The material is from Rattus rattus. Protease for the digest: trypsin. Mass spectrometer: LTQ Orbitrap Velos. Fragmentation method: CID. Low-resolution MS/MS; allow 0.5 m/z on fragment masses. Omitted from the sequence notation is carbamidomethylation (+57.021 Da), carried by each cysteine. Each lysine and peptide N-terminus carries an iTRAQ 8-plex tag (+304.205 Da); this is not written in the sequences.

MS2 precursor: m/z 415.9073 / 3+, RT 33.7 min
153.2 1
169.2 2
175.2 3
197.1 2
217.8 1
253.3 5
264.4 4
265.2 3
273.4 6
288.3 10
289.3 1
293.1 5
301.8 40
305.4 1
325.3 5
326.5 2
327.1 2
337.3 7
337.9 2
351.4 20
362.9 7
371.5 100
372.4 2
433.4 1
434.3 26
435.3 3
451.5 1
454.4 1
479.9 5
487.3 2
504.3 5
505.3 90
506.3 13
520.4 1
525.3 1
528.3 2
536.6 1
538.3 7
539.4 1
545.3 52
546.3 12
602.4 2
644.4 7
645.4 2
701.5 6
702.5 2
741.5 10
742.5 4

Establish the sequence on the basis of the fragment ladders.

The precursor appears at m/z 415.9073 with charge 3+; its neutral mass is 1244.700 Da.

y series, C-terminal end first, starting from the mass of water plus a proton (19.018):
y1 175.2: +156.2 = R
y2 288.3: +113.1 = L/I
y4 545.3: +257.0 = possibly A + W, or C(+57.02) + P, or E + Q, or R + T
y5 644.4: +99.1 = V
y6 741.5: +97.1 = P
From the final y ion to the whole peptide (MH+): 504.2 = possibly A + E, or L/I + S, or T + V, after taking off the terminal +304.21

From a start of one proton (1.007), the b ions read from the N-terminal end:
b1 434.3: +433.3 = E with the terminal +304.21
b2 505.3: +71.0 = A
b4 701.5: +196.2 = possibly P + V

That gives EAPV[257.0]LR; these steps do not settle the rest. I and L are not distinguished.

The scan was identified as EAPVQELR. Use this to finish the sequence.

257.0 Da is QE, whose residues add up to 257.101.
Peptide mass: 1244.703 Da (calculated).

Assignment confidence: 99%
Assignments:
ion	m/z
y6 2+	371.5
b2	505.3
y4	545.3
b3 2+	301.8
b1	434.3
b4 2+	351.4
b2 13C	506.3
y4 13C	546.3
y6	741.5
y2	288.3
y5	644.4
b4	701.5
y4 2+	273.4
b6 2+	479.9
y6 13C	742.5
y1	175.2
b1 13C	435.3
b2-H2O	487.3
y5 13C	645.4
b4 13C	702.5